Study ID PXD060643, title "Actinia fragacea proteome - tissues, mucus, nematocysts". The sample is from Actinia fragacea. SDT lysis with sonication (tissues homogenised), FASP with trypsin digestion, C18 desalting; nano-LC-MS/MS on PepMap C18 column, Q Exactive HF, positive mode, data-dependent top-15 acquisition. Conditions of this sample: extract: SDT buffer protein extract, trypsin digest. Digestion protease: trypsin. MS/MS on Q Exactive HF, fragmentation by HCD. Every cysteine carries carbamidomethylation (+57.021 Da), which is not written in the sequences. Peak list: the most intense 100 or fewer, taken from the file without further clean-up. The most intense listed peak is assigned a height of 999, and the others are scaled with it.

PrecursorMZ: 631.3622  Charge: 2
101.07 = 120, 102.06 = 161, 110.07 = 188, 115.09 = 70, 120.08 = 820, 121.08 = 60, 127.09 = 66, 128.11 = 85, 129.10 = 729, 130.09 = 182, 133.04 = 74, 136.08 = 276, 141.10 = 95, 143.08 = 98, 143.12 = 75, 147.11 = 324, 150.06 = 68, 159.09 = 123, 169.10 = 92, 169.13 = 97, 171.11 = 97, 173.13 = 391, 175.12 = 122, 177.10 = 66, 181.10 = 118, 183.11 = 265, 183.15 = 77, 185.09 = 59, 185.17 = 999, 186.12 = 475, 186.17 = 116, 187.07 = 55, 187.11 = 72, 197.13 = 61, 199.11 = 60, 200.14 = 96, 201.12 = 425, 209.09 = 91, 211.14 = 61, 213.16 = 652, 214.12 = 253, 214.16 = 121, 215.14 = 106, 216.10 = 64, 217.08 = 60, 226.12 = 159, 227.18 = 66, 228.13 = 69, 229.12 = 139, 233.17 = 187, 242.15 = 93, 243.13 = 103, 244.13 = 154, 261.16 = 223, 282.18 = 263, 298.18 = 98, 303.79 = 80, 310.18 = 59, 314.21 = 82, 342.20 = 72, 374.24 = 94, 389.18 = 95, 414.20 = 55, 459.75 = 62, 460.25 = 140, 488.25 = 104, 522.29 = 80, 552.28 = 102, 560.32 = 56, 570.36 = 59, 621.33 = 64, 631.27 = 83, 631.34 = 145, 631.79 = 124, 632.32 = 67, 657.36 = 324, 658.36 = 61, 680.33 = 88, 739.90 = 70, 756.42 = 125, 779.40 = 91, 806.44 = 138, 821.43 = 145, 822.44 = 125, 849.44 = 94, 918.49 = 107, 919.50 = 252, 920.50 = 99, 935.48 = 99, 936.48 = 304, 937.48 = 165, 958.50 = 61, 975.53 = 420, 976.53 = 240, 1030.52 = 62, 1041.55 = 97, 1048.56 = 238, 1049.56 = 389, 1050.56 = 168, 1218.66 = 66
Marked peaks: y1+ +K = 147.11 | y3+ +GG = 261.16 | y4+ +I = 374.24 | y5+ +W = 560.32 | y8+ +TTS = 849.44 | y9+ +S = 936.48 | y10+ +I = 1049.56 | b2+ +VI = 213.16 | y1-H2O+ = 129.10 | y1-NH3+ = 130.09 | y2-H2O+ = 186.12 | y2-NH3+ = 187.11 | y3-NH3+ = 244.13 | a2+ = 185.17 | IGG internal = 228.13 | IIS internal = 314.21 | TSWI internal = 488.25 | W immonium = 159.09 | a2+ iso1 = 186.17 | b2+ iso1 = 214.16 | y9+ iso1 = 937.48 | y10+ iso1 = 1050.56
Putative peptide: VIISTTSWIGGK (confidence 99%)
Matched intensity: 36% | Source protein: Cell cycle control protein 50A-like isoform X1 (LOC116297285, A0A6P8I0U1) | Location: 300-311 | Order taken from the database: V1-I2, T5-S7